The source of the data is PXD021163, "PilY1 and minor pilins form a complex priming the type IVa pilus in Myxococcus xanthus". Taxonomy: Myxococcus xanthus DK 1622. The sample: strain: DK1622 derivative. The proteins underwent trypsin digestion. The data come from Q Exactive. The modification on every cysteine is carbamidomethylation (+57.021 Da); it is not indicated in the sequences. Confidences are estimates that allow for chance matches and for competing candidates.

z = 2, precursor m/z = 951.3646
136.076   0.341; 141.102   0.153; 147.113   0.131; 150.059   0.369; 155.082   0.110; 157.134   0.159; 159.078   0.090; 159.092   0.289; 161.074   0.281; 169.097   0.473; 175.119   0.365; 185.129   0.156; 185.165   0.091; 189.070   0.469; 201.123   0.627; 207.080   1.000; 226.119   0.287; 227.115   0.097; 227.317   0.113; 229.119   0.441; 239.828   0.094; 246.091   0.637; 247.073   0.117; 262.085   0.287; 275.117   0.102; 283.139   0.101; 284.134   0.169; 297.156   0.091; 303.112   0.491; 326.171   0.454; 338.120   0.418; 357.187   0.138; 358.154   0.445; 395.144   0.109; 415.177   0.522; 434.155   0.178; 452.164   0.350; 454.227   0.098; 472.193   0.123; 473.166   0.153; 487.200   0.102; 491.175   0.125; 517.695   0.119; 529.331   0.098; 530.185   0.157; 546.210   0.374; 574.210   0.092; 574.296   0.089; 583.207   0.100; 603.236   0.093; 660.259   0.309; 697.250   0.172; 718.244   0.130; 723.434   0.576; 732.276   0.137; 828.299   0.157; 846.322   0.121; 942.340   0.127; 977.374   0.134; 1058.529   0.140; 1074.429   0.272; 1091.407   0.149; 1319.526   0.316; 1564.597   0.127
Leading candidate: DLPAGGGMGGM(ox)GGMGGMGGMGM
Conf.: 50%
Close rivals: DLPAGGGM(ox)GGMGGMGGMGGMGM (45%)
Measured neutral mass: 1900.715 Da
Annotation, assuming the first: 150.059 -> y1 | 189.070 -> y2-H2O | 201.123 -> a2 | 207.080 -> y2 | 226.119 -> int(PAG) | 229.119 -> b2 | 246.091 -> int(GGM) | 262.085 -> int(GGM(ox)) | 283.139 -> int(PAGG) | 303.112 -> int(GGGM) | 326.171 -> b3 | 338.120 -> y3 | 395.144 -> y4 | 452.164 -> y5 | 454.227 -> b5 | 583.207 -> y6 | 697.250 -> y8 | 828.299 -> y9 | 942.340 -> y11 | 1074.429 -> b13 | 1319.526 -> b16 | 1564.597 -> b19